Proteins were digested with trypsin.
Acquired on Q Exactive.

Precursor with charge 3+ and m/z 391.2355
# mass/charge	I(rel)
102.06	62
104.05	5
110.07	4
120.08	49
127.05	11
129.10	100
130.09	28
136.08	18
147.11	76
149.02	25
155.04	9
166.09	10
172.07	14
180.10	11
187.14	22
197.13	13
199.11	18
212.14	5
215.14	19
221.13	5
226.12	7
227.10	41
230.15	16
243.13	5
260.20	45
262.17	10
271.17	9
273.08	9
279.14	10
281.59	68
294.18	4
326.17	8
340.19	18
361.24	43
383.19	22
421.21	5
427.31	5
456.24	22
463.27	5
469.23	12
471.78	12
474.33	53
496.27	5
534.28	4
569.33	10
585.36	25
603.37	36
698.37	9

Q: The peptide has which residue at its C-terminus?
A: K, lysine.

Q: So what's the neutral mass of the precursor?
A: The m/z less the proton mass (1.00728), all multiplied by 3, is 1170.685 Da.

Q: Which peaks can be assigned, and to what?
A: 102.06 Imm-E, 129.10 y1-H2O, 130.09 y1-NH3, 147.11 y1, 212.14 b2-H2O, 230.15 b2, 260.20 y2, 340.19 internal-PEL, 361.24 y3, 456.24 b4, 471.78 y8^2, 474.33 y4, 569.33 b5, 585.36 y5-H2O, 603.37 y5, 698.37 b6

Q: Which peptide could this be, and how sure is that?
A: TKPELELTLK, almost certain

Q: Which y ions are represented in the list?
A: y1, y2, y3, y4, y5 and y8.

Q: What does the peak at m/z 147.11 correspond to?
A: What appears at m/z 147.11 is y1, namely the last residue (K), charge 1+.